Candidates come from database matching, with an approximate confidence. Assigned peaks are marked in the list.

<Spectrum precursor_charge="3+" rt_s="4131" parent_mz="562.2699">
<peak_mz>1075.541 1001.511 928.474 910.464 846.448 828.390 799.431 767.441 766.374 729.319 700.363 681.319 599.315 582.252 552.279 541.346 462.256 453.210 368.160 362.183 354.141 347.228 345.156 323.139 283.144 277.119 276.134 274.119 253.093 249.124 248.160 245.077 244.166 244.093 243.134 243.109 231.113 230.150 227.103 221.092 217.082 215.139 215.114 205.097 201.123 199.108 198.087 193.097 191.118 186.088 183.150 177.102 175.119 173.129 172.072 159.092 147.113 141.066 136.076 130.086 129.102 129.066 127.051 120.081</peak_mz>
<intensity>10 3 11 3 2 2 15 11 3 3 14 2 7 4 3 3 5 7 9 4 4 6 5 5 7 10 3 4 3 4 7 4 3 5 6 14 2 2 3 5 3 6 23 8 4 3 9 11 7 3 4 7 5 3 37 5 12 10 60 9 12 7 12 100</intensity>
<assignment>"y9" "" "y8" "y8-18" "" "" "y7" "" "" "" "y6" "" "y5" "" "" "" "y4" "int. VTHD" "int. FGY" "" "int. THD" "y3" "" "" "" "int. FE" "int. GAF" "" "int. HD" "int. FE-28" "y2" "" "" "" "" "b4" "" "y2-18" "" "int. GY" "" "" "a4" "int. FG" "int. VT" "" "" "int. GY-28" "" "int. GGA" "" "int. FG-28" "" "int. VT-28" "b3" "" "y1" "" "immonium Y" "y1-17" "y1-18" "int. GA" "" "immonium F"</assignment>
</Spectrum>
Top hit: GGGAFGYFEVTHDVTK
Chance of being right: 0.99
Elemental formula: C77H109N19O24 | Calculated mass: 1683.7893 Da | Mass error: -0.8 ppm | Matched intensity: 75% | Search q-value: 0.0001

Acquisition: Proteolytic enzyme: trypsin. These spectra were measured on Q Exactive.